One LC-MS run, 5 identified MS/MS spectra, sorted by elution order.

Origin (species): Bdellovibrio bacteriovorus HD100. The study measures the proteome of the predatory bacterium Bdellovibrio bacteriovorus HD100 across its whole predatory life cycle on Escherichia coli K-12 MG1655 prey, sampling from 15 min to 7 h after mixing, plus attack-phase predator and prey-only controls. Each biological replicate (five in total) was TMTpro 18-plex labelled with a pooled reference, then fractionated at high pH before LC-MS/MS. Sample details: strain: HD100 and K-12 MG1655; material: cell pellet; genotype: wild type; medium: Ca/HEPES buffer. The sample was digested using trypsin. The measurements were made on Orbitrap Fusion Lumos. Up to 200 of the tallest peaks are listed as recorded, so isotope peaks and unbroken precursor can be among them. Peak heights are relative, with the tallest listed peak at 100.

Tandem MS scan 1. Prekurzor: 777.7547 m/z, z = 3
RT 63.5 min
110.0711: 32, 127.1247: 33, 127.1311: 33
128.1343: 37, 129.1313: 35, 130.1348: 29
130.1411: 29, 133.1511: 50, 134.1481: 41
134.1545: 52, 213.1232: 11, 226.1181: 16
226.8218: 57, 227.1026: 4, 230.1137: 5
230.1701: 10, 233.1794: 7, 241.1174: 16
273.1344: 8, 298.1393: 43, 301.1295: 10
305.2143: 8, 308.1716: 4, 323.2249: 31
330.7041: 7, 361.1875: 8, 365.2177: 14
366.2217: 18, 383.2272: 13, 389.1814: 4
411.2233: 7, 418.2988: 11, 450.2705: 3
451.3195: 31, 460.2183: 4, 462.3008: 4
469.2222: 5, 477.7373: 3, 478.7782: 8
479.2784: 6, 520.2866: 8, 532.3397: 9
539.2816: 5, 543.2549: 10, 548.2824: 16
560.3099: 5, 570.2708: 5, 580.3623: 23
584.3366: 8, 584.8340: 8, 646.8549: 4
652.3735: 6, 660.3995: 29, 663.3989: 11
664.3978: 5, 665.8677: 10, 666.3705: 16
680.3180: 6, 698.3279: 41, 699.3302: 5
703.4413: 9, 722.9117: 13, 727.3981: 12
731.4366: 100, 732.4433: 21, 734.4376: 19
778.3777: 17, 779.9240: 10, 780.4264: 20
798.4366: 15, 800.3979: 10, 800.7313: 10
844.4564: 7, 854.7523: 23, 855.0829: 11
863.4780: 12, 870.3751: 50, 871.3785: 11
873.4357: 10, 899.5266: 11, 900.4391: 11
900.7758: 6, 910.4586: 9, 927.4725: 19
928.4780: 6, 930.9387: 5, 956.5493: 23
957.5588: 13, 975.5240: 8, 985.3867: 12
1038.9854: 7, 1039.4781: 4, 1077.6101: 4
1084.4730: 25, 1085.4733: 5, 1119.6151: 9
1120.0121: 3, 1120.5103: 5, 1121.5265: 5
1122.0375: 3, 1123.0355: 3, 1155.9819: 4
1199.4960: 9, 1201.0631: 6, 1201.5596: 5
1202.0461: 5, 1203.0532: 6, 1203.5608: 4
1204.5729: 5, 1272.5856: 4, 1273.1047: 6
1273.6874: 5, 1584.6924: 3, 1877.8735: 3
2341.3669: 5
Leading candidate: [TMTpro]-LNQAPAGYATIEAM[Oxidation]EK[TMTpro] - 99%
PTMs: a TMTpro tag on the N-terminus, oxidation on M14 and a TMTpro tag on K16; Formula: C90[13C]14H169N21[15N]4O32S
Marked peaks: 127.12 [tag reporter], 127.13 [tag reporter], 128.13 [tag reporter], 129.13 [tag reporter], 130.13 [tag reporter], 130.14 [tag reporter], 133.15 [tag reporter], 134.15 [tag reporter], 134.15 [tag reporter], 226.12 [int(PAG)], 305.21 [whole tag], 389.18 [int(PAGY)], 418.30 [b1], 451.32 [y1], 460.22 [int(PAGYA)], 532.34 [b2], 580.36 [y2], 660.40 [b3], 663.40 [y3-CH4SO], 664.40 [y3-CH4SO 13C], 703.44 [a4], 727.40 [y3], 731.44 [b4], 732.44 [b4 13C], 734.44 [y4-CH4SO], 780.43 [y4-H2O], 798.44 [y4], 863.48 [y5-CH4SO], 899.53 [b6], 910.46 [y5-NH3], 927.47 [y5], 928.48 [y5 13C], 956.55 [b7], 957.56 [b7 13C], 1077.61 [y7-CH4SO], 1119.62 [b8], 1273.69 [b10-H2O]

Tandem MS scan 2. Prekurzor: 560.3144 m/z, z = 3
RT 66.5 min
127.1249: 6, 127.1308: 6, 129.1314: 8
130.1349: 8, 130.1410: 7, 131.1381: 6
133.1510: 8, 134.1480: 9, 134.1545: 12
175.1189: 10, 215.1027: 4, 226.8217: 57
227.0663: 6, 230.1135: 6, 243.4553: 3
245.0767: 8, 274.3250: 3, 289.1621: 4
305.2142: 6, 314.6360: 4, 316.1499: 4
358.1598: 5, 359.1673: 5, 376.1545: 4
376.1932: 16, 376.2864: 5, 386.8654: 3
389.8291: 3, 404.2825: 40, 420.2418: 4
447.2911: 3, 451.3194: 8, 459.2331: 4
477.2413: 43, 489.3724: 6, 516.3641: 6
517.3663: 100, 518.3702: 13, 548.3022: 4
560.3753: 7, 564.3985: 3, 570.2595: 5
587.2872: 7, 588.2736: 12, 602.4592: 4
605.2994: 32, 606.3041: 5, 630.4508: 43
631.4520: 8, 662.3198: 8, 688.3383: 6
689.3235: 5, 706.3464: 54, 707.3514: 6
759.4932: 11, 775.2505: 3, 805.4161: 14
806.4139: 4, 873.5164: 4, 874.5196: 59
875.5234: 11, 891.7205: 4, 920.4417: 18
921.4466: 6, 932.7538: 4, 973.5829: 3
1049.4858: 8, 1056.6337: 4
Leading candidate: [TMTpro]-VLIEDVTQTSNR - 99%
PTMs: a TMTpro tag on the N-terminus; Formula: C65[13C]7H124N18[15N]2O25
Marked peaks: 127.12 [tag reporter], 127.13 [tag reporter], 129.13 [tag reporter], 130.13 [tag reporter], 130.14 [tag reporter], 131.14 [tag reporter], 133.15 [tag reporter], 134.15 [tag reporter], 134.15 [tag reporter], 175.12 [y1], 215.10 [int(DV)], 227.07 [int(ED-H2O)], 230.11 [int(TQ)], 245.08 [int(ED)], 289.16 [y2], 305.21 [whole tag], 316.15 [int(DVT)], 358.16 [int(IED)], 376.19 [y3], 376.29 [a1], 404.28 [b1], 459.23 [y4-H2O], 477.24 [y4], 489.37 [a2], 517.37 [b2], 518.37 [b2 13C], 587.29 [y5-H2O], 588.27 [y5-NH3], 602.46 [a3], 605.30 [y5], 606.30 [y5 13C], 630.45 [b3], 631.45 [b3 13C], 688.34 [y6-H2O], 689.32 [y6-NH3], 706.35 [y6], 707.35 [y6 13C], 759.49 [b4], 805.42 [y7], 806.41 [y7 13C], 874.52 [b5], 875.52 [b5 13C], 920.44 [y8], 921.45 [y8 13C], 973.58 [b6], 1049.49 [y9], 1056.63 [b7-H2O]

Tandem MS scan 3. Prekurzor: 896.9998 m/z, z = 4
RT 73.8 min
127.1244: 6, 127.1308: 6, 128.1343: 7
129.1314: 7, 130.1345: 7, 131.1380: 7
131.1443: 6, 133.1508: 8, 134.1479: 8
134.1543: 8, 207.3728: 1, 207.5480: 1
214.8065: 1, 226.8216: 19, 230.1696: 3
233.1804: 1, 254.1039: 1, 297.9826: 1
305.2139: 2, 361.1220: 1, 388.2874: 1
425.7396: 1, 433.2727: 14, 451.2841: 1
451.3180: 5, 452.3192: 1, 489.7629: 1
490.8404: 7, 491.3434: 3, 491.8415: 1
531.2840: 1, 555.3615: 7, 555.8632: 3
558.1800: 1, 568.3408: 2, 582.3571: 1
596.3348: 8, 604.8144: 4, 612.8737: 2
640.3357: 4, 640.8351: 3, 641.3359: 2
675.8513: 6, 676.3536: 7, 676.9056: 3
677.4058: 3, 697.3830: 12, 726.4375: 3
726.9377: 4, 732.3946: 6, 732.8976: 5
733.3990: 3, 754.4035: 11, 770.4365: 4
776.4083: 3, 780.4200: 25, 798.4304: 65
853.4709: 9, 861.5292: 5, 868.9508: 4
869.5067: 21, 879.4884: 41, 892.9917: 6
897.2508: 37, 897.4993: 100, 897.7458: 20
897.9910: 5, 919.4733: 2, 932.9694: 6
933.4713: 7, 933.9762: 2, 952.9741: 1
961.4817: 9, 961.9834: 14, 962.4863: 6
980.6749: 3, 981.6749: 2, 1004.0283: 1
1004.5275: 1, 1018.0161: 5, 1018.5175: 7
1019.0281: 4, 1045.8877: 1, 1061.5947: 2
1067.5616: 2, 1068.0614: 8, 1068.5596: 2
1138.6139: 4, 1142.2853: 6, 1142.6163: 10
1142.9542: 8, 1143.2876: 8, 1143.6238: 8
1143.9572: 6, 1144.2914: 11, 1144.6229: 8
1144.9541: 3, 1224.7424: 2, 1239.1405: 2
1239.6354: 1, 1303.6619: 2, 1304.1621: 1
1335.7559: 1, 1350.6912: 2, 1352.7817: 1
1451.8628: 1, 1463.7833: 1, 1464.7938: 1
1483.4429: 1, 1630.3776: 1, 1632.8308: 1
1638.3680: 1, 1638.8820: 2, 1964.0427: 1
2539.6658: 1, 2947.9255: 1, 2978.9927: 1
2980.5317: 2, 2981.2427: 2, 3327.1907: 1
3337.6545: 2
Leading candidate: [TMTpro]-SVSRDEVMAALSGQEGIVVQDEPK[TMTpro]K[TMTpro] - 99%
PTMs: a TMTpro tag on the N-terminus, a TMTpro tag on K24 and a TMTpro tag on K25; Formula: C136[13C]21H265N35[15N]6O50S
Marked peaks: 127.12 [tag reporter], 127.13 [tag reporter], 128.13 [tag reporter], 129.13 [tag reporter], 130.13 [tag reporter], 131.14 [tag reporter], 131.14 [tag reporter], 133.15 [tag reporter], 134.15 [tag reporter], 134.15 [tag reporter], 305.21 [whole tag], 451.32 [y1], 452.32 [y1 13C], 489.76 [b6++], 490.84 [y3++], 491.34 [y3++ 13C], 491.84 [y3++ 13C2], 555.36 [y4++], 555.86 [y4++ 13C], 604.81 [b8++], 612.87 [y5++], 640.34 [b9++], 640.84 [b9++ 13C], 641.34 [b9++ 13C2], 675.85 [b10++], 676.35 [b10++ 13C], 676.91 [y6++], 677.41 [y6++ 13C], 726.44 [y7++], 726.94 [y7++ 13C], 732.39 [b11++], 732.90 [b11++ 13C], 733.40 [b11++ 13C2], 932.97 [b15++], 933.47 [b15++ 13C], 933.98 [b15++ 13C2], 952.97 [b16-NH3++], 961.48 [b16++], 961.98 [b16++ 13C], 962.49 [b16++ 13C2], 980.67 [y3], 981.67 [y3 13C], 1018.02 [b17++], 1018.52 [b17++ 13C], 1019.03 [b17++ 13C2], 1061.59 [y14++], 1067.56 [b18++], 1224.74 [y5], 1350.69 [b10], 1451.86 [y7], 1463.78 [b11], 1464.79 [b11 13C]

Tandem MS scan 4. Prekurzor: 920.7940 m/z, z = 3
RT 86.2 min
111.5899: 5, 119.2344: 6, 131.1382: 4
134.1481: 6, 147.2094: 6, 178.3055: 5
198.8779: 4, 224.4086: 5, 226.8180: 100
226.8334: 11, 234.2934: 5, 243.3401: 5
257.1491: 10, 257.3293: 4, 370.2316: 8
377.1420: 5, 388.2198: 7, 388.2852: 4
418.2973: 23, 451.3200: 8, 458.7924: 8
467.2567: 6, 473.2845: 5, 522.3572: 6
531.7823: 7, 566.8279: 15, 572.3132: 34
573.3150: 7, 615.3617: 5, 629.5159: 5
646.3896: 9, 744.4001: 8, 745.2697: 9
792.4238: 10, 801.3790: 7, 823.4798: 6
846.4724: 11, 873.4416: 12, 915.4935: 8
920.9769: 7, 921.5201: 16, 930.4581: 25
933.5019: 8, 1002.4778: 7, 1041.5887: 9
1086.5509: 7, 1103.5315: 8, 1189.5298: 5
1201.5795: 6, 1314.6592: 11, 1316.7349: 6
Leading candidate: [TMTpro]-IPMEASFDSYVITESVDPAQTR - 90%
PTMs: a TMTpro tag on the N-terminus; Formula: C115[13C]7H191N27[15N]2O41S
Marked peaks: 131.14 [tag reporter], 134.15 [tag reporter], 418.30 [b1], 572.31 [y5], 573.32 [y5 13C], 646.39 [b3], 846.47 [b5], 873.44 [y8], 915.49 [b6-H2O], 933.50 [b6], 1002.48 [y9], 1103.53 [y10]

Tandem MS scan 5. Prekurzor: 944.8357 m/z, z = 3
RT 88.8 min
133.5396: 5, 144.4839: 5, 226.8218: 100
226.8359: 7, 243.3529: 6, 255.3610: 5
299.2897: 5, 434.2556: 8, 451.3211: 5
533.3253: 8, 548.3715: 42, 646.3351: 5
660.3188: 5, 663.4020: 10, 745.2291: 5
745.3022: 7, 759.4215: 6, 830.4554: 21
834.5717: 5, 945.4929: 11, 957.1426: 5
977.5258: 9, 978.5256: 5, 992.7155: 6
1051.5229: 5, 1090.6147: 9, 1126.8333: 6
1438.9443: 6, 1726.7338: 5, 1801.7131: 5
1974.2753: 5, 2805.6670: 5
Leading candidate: [TMTpro]-EPDLAFLENYGPTGTFIDPK[TMTpro] - 90%
PTMs: a TMTpro tag on the N-terminus and a TMTpro tag on K20; Formula: C119[13C]14H200N24[15N]4O39
Marked peaks: 434.26 [b1], 451.32 [y1], 548.37 [y2], 646.34 [b3], 663.40 [y3], 759.42 [b4], 830.46 [b5], 977.53 [b6], 978.53 [b6 13C], 1090.61 [b7]